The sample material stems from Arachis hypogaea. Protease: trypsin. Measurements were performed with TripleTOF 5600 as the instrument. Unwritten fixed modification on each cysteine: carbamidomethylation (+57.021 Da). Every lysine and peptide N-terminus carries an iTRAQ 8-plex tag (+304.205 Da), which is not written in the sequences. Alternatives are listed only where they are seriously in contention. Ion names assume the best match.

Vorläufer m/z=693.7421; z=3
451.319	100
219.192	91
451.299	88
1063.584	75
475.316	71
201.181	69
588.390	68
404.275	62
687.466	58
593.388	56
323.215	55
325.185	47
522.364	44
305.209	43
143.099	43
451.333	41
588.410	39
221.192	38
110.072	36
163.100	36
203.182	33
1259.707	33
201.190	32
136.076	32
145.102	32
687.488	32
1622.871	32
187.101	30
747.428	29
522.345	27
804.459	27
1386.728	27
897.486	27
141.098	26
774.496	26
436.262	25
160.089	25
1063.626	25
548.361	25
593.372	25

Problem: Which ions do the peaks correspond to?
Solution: 451.32 is y(1), 1063.58 is b(8), 475.32 is b(2), 588.39 is b(3), 404.28 is b(1), 687.47 is b(4), 593.39 is y(3), 325.19 is PVQ internal, 305.21 is tag ion, 1259.71 is b(10), 522.35 is y(2), 774.50 is b(5)

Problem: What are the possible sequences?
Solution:
* VAIVSSSDPVQVAAK, probability 0.99

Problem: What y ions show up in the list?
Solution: y1, y2 and y3.

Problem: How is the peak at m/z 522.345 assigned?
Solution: Ion: y(2). m/z: 522.345. Corresponds to the last 2 residues (AK), charge 1+.